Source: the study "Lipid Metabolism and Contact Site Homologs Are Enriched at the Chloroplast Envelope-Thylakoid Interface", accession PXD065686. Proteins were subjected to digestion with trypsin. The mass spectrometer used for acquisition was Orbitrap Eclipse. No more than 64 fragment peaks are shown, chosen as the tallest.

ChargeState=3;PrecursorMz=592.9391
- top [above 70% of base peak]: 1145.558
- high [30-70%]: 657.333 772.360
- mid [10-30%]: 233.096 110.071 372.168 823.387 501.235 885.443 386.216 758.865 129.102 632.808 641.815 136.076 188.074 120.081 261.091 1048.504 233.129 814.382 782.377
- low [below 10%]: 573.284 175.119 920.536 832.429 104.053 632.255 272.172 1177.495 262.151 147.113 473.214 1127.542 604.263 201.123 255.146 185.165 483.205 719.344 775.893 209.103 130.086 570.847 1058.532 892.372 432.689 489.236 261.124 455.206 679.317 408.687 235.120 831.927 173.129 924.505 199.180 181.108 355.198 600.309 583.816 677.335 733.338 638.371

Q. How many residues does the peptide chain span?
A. 15 amino acid residues.

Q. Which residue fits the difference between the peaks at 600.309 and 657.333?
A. They sit 57.024 apart, and that matches glycine (G) (residue mass 57.021).

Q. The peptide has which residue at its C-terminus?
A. Arginine, R.

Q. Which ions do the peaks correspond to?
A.
y1 +R 175.12
y2 +P 272.17
y3 +N 386.22
y5 +VD 600.31
y6 +G 657.33
y7 +D 772.36
y8 +L 885.44
y9 +Y 1048.50
y10 +P 1145.56
y10²⁺ 573.28
y11²⁺ +H 641.82
y12²⁺ +A 677.34
y13²⁺ +Y 758.87
y14²⁺ +E 823.39
b2 +ME 261.09
b5 +YAH 632.26
b7 +PY 892.37
b10 +LDG 1177.50
y2-NH3 255.15
y10-H2O 1127.54
y11-H2O²⁺ 632.81
y14-H2O²⁺ 814.38
a2 233.10
int(AH-CO) 181.11
int(AH) 209.10
int(PY-CO) 233.13
int(HP) 235.12
int(PY) 261.12
int(YAH) 372.17
int(PYLD) 489.24
M immonium 104.05
H immonium 110.07
Y immonium 136.08

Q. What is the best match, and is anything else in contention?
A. MEYAHPYLDGVDNPR [99%]

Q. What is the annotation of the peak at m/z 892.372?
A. m/z 892.372 is labelled b7, which refers to the first 7 residues (MEYAHPY), charge 1+.

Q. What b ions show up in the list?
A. b2, b5, b7 and b10.